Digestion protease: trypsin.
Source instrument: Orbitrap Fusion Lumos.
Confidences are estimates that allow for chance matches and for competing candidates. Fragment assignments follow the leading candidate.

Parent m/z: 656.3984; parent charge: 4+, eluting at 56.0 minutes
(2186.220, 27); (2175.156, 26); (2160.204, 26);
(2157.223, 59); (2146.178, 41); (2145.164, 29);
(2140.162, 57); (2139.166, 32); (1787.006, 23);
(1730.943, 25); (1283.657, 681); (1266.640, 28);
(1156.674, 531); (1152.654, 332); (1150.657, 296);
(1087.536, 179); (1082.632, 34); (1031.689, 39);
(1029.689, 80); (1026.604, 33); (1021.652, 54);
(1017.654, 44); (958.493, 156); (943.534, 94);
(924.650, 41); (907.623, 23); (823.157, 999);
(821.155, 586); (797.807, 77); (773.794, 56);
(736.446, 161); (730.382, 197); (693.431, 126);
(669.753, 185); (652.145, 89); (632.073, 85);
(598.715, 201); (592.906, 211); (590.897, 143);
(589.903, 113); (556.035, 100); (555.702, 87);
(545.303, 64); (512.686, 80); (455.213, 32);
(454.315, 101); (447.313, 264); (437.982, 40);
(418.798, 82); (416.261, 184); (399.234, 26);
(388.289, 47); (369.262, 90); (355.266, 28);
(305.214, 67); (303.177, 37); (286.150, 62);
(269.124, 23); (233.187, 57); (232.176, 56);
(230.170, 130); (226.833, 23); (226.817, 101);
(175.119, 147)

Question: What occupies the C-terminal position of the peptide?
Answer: Residue: arginine (R).

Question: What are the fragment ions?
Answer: 175.119 -> y1, 286.150 -> y2-NH3, 303.177 -> y2, 305.214 -> whole tag, 369.262 -> b1^2+, 399.234 -> y3-NH3, 416.261 -> y3, 418.798 -> b2^2+, 447.313 -> b4^3+, 454.315 -> b3^2+, 455.213 -> PVEE internal, 512.686 -> b6^3+, 545.303 -> y4, 555.702 -> b7^3+, 556.035 -> b7^3+ isotope, 598.715 -> b8^3+, 652.145 -> precursor-NH3^4+, 669.753 -> b10^3+, 693.431 -> b11^3+, 730.382 -> y6, 736.446 -> b12^3+, 907.623 -> b3, 943.534 -> y14^2+, 958.493 -> y8, 1087.536 -> y9, 1266.640 -> y11-NH3, 1283.657 -> y11, 1787.006 -> y13

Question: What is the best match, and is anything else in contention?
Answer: [TMTpro]-K[TMTpro]VAK[TMTpro]PVEEVNAEIQR
Confidence: 99%